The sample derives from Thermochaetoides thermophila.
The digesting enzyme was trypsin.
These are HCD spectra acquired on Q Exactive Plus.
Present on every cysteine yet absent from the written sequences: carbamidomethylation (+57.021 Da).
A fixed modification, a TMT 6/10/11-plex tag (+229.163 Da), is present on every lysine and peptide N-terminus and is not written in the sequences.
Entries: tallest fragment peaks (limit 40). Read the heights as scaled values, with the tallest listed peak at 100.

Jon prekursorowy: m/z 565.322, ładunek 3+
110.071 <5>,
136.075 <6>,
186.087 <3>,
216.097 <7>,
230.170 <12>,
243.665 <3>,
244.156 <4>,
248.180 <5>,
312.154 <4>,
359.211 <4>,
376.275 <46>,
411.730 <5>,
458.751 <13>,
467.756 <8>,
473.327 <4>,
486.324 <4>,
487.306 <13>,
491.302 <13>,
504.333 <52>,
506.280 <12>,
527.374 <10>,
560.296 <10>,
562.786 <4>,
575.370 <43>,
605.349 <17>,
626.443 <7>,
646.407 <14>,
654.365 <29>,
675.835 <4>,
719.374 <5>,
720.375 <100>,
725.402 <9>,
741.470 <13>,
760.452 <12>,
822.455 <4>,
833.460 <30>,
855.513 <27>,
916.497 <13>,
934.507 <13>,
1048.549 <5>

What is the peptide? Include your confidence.
EFVDITNAAQK, high

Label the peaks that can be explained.
internal NA	186.087
internal TN	216.097
cleaved tag	230.170
y2-NH3++	244.156
b1+	359.211
y1+	376.275
y2-H2O+	486.324
y2-NH3+	487.306
y2+	504.333
b2+	506.280
y3+	575.370
b3+	605.349
y4+	646.407
b4+	720.375
y5+	760.452
b5+	833.460
b6-H2O+	916.497
b6+	934.507
b7+	1048.549

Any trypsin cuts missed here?
None were missed.

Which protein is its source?
ATP-dependent RNA helicase (CTHT_0033080, G0S5I5, Chaetomium thermophilum), residues 502 to 512.